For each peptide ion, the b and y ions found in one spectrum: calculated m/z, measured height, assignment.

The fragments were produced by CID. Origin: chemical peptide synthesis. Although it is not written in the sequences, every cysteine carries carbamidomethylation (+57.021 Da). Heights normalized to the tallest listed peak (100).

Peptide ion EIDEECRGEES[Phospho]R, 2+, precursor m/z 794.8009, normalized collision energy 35
(342.117,12) "y2+"
(358.161,1) "b3+"
(471.160,3) "y3+"
(487.203,3) "b4+"
(551.703,6) "y8++"
(559.725,5) "b9++"
(600.203,3) "y4+"
(616.246,27) "b5+"
(624.246,9) "b10++"
(657.224,12) "y5+"
(673.738,14) "y10++"
(707.745,6) "b11++"
(730.280,13) "y11++"
(776.277,100) "b6+"
(813.325,5) "y6+"
(932.378,11) "b7+"
(973.356,12) "y7+"
(989.399,3) "b8+"
(1102.398,5) "y8+"
(1118.442,23) "b9+"
(1231.441,3) "y9+"
(1247.484,12) "b10+"
(1414.483,3) "b11+"

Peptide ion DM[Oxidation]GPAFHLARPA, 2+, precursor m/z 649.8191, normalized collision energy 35
(187.108,3) "y2+"
(263.070,2) "b2+"
(320.091,1) "b3+"
(332.698,2) "y6++"
(343.209,11) "y3+"
(406.232,4) "y7++"
(414.246,23) "y4+"
(441.751,2) "y8++"
(478.718,2) "b9++"
(488.181,2) "b5+"
(490.277,19) "y9++"
(518.788,46) "y10++"
(527.330,26) "y5+"
(556.769,25) "b10++"
(592.306,100) "y11++"
(605.295,10) "b11++"
(635.249,5) "b6+"
(664.389,43) "y6+"
(772.308,12) "b7+"
(811.457,19) "y7+"
(882.494,4) "y8+"
(885.392,14) "b8+"
(956.429,10) "b9+"
(979.547,8) "y9+"
(1036.569,13) "y10+"
(1112.531,10) "b10+"

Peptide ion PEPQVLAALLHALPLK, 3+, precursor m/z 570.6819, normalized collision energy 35
(179.128,2) "y3++"
(227.103,10) "b2+"
(339.719,4) "y6++"
(357.250,10) "y3+"
(396.261,1) "y7++"
(452.214,1) "b4+"
(470.334,5) "y4+"
(488.321,1) "y9++"
(523.840,2) "y10++"
(541.371,8) "y5+"
(551.282,4) "b5+"
(580.382,1) "y11++"
(585.338,4) "b11++"
(620.856,6) "b12++"
(629.916,2) "y12++"
(677.398,4) "b13++"
(678.430,12) "y6+"
(693.945,2) "y13++"
(735.404,3) "b7+"
(742.472,100) "y14++"
(782.466,3) "b15++"
(791.514,3) "y7+"
(806.441,5) "b8+"
(919.525,3) "b9+"
(975.635,1) "y9+"
(1032.609,1) "b10+"
(1046.672,1) "y10+"